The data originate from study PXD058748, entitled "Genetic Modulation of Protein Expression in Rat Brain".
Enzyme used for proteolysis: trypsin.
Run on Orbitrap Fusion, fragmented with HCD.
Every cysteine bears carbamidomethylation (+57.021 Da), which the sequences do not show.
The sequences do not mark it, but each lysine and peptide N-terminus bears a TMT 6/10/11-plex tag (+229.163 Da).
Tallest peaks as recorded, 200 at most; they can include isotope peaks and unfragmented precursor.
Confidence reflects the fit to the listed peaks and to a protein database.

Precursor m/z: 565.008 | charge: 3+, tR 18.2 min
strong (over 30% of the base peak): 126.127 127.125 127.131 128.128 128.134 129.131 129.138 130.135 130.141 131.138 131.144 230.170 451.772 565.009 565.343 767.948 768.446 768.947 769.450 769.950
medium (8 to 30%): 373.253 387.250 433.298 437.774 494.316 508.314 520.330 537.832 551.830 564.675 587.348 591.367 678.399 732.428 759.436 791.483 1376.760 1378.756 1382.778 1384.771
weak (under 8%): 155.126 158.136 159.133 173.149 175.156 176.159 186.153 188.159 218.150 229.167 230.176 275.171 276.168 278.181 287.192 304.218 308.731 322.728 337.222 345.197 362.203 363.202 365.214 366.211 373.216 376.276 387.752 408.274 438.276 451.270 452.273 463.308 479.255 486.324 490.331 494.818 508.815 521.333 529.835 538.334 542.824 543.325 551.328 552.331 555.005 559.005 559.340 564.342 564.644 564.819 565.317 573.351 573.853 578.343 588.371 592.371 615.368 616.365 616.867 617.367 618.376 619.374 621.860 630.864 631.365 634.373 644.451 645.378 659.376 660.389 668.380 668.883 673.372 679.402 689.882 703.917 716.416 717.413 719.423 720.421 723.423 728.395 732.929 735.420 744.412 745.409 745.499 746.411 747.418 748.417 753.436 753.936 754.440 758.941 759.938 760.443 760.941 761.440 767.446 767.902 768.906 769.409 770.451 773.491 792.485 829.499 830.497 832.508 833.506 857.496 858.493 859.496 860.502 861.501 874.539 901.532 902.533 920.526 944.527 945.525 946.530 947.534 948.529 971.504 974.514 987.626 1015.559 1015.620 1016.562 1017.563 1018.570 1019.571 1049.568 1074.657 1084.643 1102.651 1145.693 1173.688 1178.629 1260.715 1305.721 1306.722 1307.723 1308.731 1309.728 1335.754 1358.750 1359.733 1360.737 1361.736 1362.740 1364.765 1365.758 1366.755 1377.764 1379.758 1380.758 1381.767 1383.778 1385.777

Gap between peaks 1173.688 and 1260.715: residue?
A difference of 87.027 is observed; it matches serine (S), residue mass 87.032.

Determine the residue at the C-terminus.
K, that is, lysine.

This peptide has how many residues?
Residues: 10.

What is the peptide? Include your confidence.
  GKEELSASGK 99%

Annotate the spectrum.
reporter ion	126.127
reporter ion	127.125
reporter ion	127.131
reporter ion	128.128
reporter ion	128.134
reporter ion	129.131
reporter ion	129.138
reporter ion	130.135
reporter ion	130.141
reporter ion	131.138
reporter ion	131.144
whole tag	230.170
b1	287.192
b2^2	322.728
y1	376.276
b3^2	387.250
b3^2 13C	387.752
y2	433.298
b4^2	451.772
b4^2 13C	452.273
b5^2	508.314
b5^2 13C	508.815
y3	520.330
y3 13C	521.333
b6-18^2	542.824
b6-18^2 13C	543.325
b6^2	551.830
b6^2 13C	552.331
parent-18^3	559.005
parent-18^3 13C	559.340
parent^3	565.009
parent^3 13C	565.343
y4-18	573.351
b7-18^2	578.343
b7^2	587.348
y4	591.367
y4 13C	592.371
b8-18^2	621.860
b8^2	630.864
b8^2 13C	631.365
b2	644.451
b9^2	659.376
y5-18	660.389
y5	678.399
y5 13C	679.402
y9^2	703.917
a3	745.499
b3	773.491
y6	791.483
y6 13C	792.485
a4	874.539
b4	902.533
y7	920.526
a5	987.626
b5	1015.620
y8	1049.568
a6	1074.657
b6-18	1084.643
b6	1102.651
a7	1145.693
b7	1173.688
b8	1260.715

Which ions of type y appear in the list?
y1, y2, y3, y4, y5, y6, y7, y8 and y9.

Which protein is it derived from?
Apoptosis-inducing factor 3 (Aifm3, D3ZF03), residues 25 to 34 (not unique: other genes encoding it, 1).

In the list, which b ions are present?
b1, b2, b3, b4, b5, b6, b7, b8 and b9.